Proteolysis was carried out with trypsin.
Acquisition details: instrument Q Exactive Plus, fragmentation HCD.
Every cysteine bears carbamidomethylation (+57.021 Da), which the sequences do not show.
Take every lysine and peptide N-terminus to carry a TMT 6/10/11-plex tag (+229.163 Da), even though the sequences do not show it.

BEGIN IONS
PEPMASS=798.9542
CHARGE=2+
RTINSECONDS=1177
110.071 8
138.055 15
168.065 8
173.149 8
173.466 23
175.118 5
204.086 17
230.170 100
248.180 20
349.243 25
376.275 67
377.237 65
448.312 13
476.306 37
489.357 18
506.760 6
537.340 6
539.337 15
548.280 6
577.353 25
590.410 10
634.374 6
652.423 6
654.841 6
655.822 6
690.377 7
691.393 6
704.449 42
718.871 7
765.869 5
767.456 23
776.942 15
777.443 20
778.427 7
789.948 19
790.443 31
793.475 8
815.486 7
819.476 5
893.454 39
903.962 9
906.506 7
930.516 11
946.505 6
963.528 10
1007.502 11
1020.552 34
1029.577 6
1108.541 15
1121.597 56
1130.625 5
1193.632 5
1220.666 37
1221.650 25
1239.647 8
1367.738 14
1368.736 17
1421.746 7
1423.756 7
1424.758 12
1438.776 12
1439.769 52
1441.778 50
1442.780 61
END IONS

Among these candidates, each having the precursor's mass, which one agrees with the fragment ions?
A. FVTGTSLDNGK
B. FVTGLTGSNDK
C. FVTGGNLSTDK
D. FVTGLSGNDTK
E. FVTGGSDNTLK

Option E. Matched b and y ions per candidate: 10 for A, 10 for B, 12 for C, 10 for D and 19 for E.

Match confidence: 99%
Matched peaks:
230.170  tag ion
376.275  y1
377.237  b1
1121.597  y9
704.449  y4
893.454  b7
476.306  b2
1220.666  y10
1020.552  y8
790.443  p-NH3++
577.353  b3
349.243  a1
789.948  p-H2O++
489.357  y2
1108.541  b9
448.312  a2
1007.502  b8
590.410  y3
963.528  y7
778.427  b6
906.506  y6
691.393  b5
634.374  b4
946.505  y7-NH3
819.476  y5